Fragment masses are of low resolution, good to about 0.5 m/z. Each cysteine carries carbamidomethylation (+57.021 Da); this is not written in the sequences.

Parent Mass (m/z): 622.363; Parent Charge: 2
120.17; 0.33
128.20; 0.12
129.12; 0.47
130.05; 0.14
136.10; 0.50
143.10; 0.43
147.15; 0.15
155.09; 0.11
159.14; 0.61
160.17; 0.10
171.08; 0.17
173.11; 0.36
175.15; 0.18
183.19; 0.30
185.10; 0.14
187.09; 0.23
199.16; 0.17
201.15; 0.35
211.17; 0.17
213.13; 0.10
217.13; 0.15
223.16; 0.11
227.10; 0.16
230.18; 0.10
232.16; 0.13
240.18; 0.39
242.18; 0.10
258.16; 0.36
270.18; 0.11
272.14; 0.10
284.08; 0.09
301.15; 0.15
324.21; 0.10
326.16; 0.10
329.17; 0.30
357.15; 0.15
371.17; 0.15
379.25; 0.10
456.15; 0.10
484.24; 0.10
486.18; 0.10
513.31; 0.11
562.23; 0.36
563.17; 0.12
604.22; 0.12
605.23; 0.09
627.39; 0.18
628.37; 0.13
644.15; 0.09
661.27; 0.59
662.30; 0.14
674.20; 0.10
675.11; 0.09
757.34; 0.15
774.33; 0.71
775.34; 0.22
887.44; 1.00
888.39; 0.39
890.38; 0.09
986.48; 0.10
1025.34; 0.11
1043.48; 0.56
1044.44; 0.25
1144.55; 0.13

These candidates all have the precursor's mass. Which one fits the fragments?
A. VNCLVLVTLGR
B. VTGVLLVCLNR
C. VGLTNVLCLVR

Select B (VTGVLLVCLNR). Count the b and y ions that match: 5 for A, 11 for B and 4 for C.

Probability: 99%
Ions assigned:
* 887.44 = y7
* 774.33 = y6
* 661.27 = y5
* 1043.48 = y9
* 240.18 = b3-H2O
* 888.39 = y7+i
* 258.16 = b3
* 173.11 = a2
* 562.23 = y4
* 201.15 = b2
* 183.19 = b2-H2O
* 329.17 = a4
* 1044.44 = y9+i
* 775.34 = y6+i
* 175.15 = y1
* 757.34 = y6-NH3
* 357.15 = b4
* 662.30 = y5+i
* 1144.55 = y10
* 563.17 = y4+i
* 986.48 = y8
* 272.14 = y2-NH3
* 230.18 = a3